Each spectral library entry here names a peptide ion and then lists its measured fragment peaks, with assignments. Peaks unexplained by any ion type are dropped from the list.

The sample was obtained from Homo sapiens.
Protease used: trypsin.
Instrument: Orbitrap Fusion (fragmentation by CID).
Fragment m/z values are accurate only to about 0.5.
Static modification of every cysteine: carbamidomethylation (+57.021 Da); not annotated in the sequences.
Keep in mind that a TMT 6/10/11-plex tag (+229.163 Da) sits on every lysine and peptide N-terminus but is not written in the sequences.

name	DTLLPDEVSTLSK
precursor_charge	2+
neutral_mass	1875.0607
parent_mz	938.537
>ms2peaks
x:345.2 abundance:0.058 assignment:b1
x:376.3 abundance:0.053 assignment:y1
x:418.4 abundance:0.037 assignment:a2
x:446.2 abundance:0.132 assignment:b2
x:463.3 abundance:0.085 assignment:y2
x:531.3 abundance:0.064 assignment:a3
x:558.3 abundance:0.033 assignment:y3-H2O
x:559.3 abundance:0.348 assignment:b3
x:560.3 abundance:0.039 assignment:b3 iso1
x:576.3 abundance:0.032 assignment:y3
x:644.4 abundance:0.103 assignment:a4
x:672.4 abundance:0.510 assignment:b4
x:673.4 abundance:0.069 assignment:b4 iso1
x:677.3 abundance:0.046 assignment:y4
x:764.4 abundance:0.153 assignment:y5
x:884.3 abundance:0.245 assignment:b6
x:885.3 abundance:0.036 assignment:b6 iso1
x:929.4 abundance:0.110 assignment:prec-H2O++
x:992.5 abundance:0.299 assignment:y7
x:1199.5 abundance:0.029 assignment:b9
x:1204.4 abundance:1.000 assignment:y9
x:1205.6 abundance:0.278 assignment:y9 iso1
x:1317.5 abundance:0.148 assignment:y10
x:1318.7 abundance:0.059 assignment:y10 iso1
x:1413.6 abundance:0.030 assignment:b11
x:1430.7 abundance:0.055 assignment:y11
x:1500.7 abundance:0.033 assignment:b12
x:1531.9 abundance:0.083 assignment:y12
Certainty: 99%

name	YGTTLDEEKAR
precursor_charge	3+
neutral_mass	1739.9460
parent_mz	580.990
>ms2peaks
x:366.8 abundance:0.134 assignment:y4++
x:422.4 abundance:0.187 assignment:y5-H2O++ or a2
x:431.3 abundance:1.000 assignment:y5++ or y9+++
x:545.7 abundance:0.349 assignment:y7++
x:634.3 abundance:0.049 assignment:b4-H2O
x:652.3 abundance:0.085 assignment:b4
x:675.0 abundance:0.154 assignment:y10++
x:748.4 abundance:0.163 assignment:b9++
x:765.4 abundance:0.046 assignment:b5
x:880.4 abundance:0.494 assignment:b6
Certainty: 99%